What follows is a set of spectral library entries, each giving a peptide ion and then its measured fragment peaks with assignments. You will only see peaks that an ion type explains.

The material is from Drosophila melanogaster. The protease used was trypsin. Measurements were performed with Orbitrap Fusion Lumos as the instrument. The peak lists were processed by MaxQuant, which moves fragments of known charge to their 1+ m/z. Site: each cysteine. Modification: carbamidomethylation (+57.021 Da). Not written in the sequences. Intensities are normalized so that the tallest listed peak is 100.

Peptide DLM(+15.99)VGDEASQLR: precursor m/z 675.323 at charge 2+
```
201.122  12% [a2]
376.155  42% [b3]
503.290  14% [y4]
529.266  14% [y10-CH4SO^2]
561.265  14% [y10^2]
574.334  16% [y5]
703.378  21% [y6]
818.399  18% [y7]
875.420  100% [y8]
974.490  63% [y9]
```
Posterior probability: 0.99

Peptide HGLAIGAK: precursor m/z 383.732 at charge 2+
```
86.096  26% [imm(L/I)]
110.071  100% [imm(H)]
129.102  75% [y1-H2O]
130.086  50% [y1-NH3]
147.113  64% [y1]
195.088  40% [b2]
218.150  17% [y2]
242.150  28% [internal GLA]
257.159  10% [y3-H2O]
275.172  33% [y3]
290.164  15% [b3-H2O]
308.172  23% [b3]
379.209  59% [b4]
388.256  15% [y4]
549.314  22% [b6]
629.397  43% [y7]
```
Posterior probability: 0.99